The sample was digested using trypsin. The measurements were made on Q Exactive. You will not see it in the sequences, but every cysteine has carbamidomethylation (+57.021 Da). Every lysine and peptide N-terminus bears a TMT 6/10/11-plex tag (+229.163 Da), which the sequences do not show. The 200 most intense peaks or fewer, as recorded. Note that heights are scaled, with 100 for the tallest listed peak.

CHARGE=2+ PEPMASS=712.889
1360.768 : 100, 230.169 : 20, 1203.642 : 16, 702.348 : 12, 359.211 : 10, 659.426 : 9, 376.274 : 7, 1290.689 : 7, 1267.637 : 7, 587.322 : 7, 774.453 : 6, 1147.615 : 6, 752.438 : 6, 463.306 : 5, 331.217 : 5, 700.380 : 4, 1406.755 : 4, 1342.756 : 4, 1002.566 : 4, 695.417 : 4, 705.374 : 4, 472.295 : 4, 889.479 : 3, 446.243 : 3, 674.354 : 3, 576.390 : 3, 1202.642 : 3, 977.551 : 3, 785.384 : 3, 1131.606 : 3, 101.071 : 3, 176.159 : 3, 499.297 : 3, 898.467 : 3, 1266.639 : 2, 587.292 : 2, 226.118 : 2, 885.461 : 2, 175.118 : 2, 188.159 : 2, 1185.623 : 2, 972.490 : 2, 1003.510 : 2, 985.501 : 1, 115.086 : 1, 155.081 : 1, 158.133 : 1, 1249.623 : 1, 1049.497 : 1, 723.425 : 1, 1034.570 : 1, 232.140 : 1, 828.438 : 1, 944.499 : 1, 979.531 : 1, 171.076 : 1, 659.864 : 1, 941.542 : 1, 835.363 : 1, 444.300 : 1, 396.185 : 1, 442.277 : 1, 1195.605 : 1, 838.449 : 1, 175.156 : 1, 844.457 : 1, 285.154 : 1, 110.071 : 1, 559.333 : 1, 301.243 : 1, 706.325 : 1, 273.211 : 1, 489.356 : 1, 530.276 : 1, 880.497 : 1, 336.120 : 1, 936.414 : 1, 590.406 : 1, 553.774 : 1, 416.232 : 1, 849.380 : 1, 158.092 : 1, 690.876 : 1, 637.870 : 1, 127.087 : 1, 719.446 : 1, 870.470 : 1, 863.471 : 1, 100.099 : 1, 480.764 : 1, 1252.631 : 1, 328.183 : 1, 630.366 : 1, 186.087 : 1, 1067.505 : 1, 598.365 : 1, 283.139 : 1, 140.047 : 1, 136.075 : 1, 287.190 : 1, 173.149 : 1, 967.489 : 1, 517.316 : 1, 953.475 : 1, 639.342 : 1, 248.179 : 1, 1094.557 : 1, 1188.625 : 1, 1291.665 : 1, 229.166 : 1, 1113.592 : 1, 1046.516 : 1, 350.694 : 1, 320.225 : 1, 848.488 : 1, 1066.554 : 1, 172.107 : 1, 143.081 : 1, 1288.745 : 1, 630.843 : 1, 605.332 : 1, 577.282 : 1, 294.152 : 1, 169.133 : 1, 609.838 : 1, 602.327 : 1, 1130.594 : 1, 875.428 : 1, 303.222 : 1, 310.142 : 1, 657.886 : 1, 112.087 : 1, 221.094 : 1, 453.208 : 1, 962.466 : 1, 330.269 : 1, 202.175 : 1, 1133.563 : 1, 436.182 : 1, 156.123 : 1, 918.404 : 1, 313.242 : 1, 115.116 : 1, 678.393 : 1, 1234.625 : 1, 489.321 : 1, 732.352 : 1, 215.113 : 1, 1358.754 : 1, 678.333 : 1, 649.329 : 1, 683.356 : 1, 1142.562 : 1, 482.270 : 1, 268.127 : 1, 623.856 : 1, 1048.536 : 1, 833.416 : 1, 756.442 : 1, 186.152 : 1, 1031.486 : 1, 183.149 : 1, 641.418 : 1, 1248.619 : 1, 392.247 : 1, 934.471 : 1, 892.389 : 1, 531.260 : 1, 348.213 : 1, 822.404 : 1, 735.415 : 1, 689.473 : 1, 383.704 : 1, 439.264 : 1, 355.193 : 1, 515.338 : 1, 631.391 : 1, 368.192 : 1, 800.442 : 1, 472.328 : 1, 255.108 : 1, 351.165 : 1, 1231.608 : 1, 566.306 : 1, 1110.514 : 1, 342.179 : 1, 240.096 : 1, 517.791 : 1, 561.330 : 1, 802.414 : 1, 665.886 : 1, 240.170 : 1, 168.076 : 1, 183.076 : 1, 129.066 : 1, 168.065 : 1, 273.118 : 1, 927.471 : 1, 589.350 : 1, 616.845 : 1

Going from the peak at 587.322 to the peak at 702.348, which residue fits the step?
The step is 115.026; aspartate (D) has residue mass 115.027 and matches it.

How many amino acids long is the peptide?
It contains 8 residues.

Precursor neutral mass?
It is 1423.763 Da, since (m/z − 1.00728) × 2 gives that value.

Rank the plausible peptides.
- ELDDM(+15.99)LSK (prob. 0.99)

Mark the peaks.
y1 (376.274); y2 (463.306); y3 (576.390); y4 (723.425); y5 (838.449); y6 (953.475); y7 (1066.554); b1 (359.211); b2 (472.295); b3 (587.322); b4 (702.348); b5 (849.380); b6 (962.466); b7 (1049.497); y4-CH4SO (659.426); y5-CH4SO (774.453); y6-CH4SO (889.479); y7-CH4SO (1002.566); b5-CH4SO (785.384); b6-CH4SO (898.467); b7-CH4SO (985.501); b7-H2O (1031.486); a1 (331.217); a2 (444.300); a4 (674.354); a6 (934.471); tag ion (230.169)

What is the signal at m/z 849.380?
It is b5 at m/z 849.380: the first 5 residues (ELDDM), charge 1+.

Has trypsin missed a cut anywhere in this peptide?
There are none.